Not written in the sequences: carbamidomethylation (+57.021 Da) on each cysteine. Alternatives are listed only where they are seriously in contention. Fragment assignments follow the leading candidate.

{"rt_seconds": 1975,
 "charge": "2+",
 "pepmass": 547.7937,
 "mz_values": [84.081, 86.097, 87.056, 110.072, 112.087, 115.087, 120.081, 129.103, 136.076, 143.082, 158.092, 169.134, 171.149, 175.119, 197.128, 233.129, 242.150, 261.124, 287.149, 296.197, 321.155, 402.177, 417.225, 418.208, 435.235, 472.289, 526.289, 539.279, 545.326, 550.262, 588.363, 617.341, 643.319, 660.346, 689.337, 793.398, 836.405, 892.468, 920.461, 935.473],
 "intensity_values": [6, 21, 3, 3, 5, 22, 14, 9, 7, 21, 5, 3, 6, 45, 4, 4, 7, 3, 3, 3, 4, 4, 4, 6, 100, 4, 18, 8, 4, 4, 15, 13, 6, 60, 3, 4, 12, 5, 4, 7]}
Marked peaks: 175.119: y1, 435.235: y3, 550.262: y4, 143.082: b1, 242.150: b2, 660.346: b5, 920.461: b7, 158.092: y1-NH3, 321.155: y2-NH3, 417.225: y3-H2O, 418.208: y3-NH3, 689.337: y5-NH3, 836.405: y6-NH3, 935.473: y7-NH3, 643.319: b5-NH3, 115.087: a1, 892.468: a7, 539.279: p-NH3 2+, 233.129: int PY-CO, 261.124: int PY, 112.087: imm(R-NH3), 120.081: imm(F), 136.076: imm(Y)
Matches:
1. (carb)-VVFRDPYR (prob. 90%)
Calculated mass: 1093.5669 Da | Explained intensity: 74% | Backbone bonds with an ion: 5 of 7 | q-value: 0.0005 | Precursor neutral mass: 1093.573 Da

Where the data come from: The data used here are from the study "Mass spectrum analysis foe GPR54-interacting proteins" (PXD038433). Origin (species): Mus musculus. The sample: strain: RAW264.7; material: macrophage cell line whole-cell lysate; time: 20 minutes; extract: anti-Gpr54 immunoprecipitation, on-bead tryptic digest. The sample was digested using trypsin. Acquisition details: instrument Q Exactive, fragmentation HCD.